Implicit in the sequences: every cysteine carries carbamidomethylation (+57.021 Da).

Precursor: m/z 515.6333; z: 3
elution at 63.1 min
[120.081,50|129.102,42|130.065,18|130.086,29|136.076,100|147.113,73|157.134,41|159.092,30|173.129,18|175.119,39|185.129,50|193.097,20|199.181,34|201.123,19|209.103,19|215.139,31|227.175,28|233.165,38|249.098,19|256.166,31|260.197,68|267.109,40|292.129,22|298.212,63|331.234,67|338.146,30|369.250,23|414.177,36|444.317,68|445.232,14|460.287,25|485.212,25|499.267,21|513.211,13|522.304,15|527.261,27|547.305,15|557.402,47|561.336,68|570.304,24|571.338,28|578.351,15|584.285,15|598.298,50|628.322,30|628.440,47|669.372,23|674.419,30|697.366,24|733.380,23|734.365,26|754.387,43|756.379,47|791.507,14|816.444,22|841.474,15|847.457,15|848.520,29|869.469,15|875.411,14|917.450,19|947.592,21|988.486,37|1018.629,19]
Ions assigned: y1 147.113, y2 260.197, y3 331.234, y4 444.317, y5 557.402, y6 628.440, y7 791.507, y8 848.520, y9 947.592, y10 1018.629, y11^2 578.351, b4 527.261, b5 598.298, b6 697.366, b7 754.387, b8 917.450, b9 988.486, y1-18 129.102, y1-17 130.086, a2 233.165, a4 499.267, a5 570.304, a6 669.372, internal AL-28 157.134, internal AL 185.129, internal LL-28 199.181, internal HA 209.103, internal LL 227.175, internal EH-18 249.098, internal EH 267.109, internal GYA 292.129, internal ALL 298.212, internal EHA 338.146, internal ALLA 369.250, internal FEH 414.177, internal FEHA 485.212, imm. F 120.081, imm. Y 136.076
Possible sequences:
1. LFEHAVGYALLALK	almost certain
Elemental formula: C75H117N17O18
Monoisotopic mass: 1543.8762 Da
Intensity explained: 69%
Backbone bonds with an ion: 11 of 13
Source protein: Nucleolar protein 56 (NOP56, O00567)
Location: 7-20
Precursor neutral mass: 1543.878 Da
Order taken from the database: L1-E3

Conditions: The sample under study is from Homo sapiens. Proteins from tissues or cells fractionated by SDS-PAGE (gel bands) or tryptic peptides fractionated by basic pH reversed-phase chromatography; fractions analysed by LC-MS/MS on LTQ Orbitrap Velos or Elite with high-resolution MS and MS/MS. Conditions of this sample: clinical group: histologically normal; time: adult; material: monocytes; extract: basic reversed-phase peptide fractionation; method: basic reversed-phase fractionation, LTQ Orbitrap Elite; fraction: 06. Fragment ions were generated by HCD.